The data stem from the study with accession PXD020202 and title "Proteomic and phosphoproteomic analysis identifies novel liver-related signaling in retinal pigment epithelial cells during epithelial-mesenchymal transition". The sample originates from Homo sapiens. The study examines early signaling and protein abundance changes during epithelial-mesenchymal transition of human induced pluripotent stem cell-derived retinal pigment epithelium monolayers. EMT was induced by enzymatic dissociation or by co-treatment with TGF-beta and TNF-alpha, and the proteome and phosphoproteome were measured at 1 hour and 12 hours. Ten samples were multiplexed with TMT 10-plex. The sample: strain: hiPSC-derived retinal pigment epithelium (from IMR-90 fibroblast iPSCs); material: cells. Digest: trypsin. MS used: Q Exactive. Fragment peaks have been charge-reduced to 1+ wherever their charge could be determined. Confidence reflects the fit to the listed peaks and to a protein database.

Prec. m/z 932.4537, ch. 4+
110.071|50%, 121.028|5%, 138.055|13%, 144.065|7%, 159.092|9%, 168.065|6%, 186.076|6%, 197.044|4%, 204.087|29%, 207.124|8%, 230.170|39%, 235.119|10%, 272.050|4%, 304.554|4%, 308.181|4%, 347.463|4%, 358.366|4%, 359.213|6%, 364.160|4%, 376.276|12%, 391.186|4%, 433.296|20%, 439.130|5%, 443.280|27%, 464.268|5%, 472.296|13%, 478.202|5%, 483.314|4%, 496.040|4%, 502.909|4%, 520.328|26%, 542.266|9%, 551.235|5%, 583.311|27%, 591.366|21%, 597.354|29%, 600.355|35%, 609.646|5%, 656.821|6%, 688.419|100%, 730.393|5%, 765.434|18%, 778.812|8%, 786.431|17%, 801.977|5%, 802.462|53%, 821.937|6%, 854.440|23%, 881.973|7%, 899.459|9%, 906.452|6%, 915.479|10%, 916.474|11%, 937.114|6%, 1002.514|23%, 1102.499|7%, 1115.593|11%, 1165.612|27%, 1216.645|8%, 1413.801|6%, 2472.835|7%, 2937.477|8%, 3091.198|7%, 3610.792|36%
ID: [+229.1629]-EIQWESLTTSAAEGAHPS[+79.9663]PLM[+15.9949]PHENPASGK[+229.1629] (confidence 0.55); or [+229.1629]-EIQWESLTTS[+79.9663]AAEGAHPSPLM[+15.9949]PHENPASGK[+229.1629] (confidence 0.25); or [+229.1629]-EIQWESLTT[+79.9663]SAAEGAHPSPLM[+15.9949]PHENPASGK[+229.1629] (confidence 0.15)
From protein: G-protein coupled receptor 143 (GPR143, P51810) | Species: Homo sapiens | Observed mass: 3725.786 Da
Annotated peaks (top candidate): 376.276 = y1 +K[+229.1629], 433.296 = y2 +G, 520.328 = y3 +S, 591.366 = y4 +A, 688.419 = y5 +P, 802.462 = y6 +N, 1165.612 = y9 +PHE, 583.311 = y9^2+, 359.213 = b1 +[+229.1629]-E, 472.296 = b2 +I, 600.355 = b3 +Q, 786.431 = b4 +W, 915.479 = b5 +E, 1002.514 = b6 +S, 1115.593 = b7 +L, 1216.645 = b8 +T, 207.124 = internal HP-CO, 235.119 = internal HP, 364.160 = internal PHE, 478.202 = internal PHEN, 110.071 = imm(H), 159.092 = imm(W), 230.170 = intact tag, 916.474 = b5 iso1